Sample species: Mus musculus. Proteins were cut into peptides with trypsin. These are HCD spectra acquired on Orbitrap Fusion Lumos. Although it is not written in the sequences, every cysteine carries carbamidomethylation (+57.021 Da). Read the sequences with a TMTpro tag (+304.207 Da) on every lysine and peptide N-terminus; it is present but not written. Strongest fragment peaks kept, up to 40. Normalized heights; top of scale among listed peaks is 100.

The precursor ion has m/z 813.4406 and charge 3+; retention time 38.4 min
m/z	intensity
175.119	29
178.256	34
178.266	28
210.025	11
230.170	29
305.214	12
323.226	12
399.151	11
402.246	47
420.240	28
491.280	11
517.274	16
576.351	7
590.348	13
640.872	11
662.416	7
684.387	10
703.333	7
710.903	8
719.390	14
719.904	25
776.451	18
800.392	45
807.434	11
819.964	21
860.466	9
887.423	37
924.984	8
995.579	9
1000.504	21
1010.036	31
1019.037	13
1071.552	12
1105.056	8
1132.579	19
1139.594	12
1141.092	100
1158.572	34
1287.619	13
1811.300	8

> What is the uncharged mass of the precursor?
2437.300 Da, i.e. (m/z − 1.00728) × 3.

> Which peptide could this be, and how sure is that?
DAVEKESALSPGEDVQR
P(correct): 99%

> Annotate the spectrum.
175.119 -> y(1) | 402.246 -> y(3) | 517.274 -> y(4) | 703.333 -> y(6) | 800.392 -> y(7) | 887.423 -> y(8) | 1000.504 -> y(9) | 1071.552 -> y(10) | 1158.572 -> y(11) | 1287.619 -> y(12) | 860.466 -> y(13) 2+ | 924.984 -> y(14) 2+ | 1010.036 -> y(16) 2+ | 420.240 -> b(1) | 491.280 -> b(2) | 590.348 -> b(3) | 719.390 -> b(4) | 576.351 -> b(5) 2+ | 640.872 -> b(6) 2+ | 684.387 -> b(7) 2+ | 719.904 -> b(8) 2+ | 776.451 -> b(9) 2+ | 819.964 -> b(10) 2+ | 1019.037 -> b(14) 2+ | 710.903 -> b(8)-H2O 2+ | 807.434 -> precursor-H2O 3+ | 399.151 -> internal-PGED | 305.214 -> intact tag

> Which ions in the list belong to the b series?
b1, b2, b3, b4, b5, b6, b7, b8, b9, b10 and b14.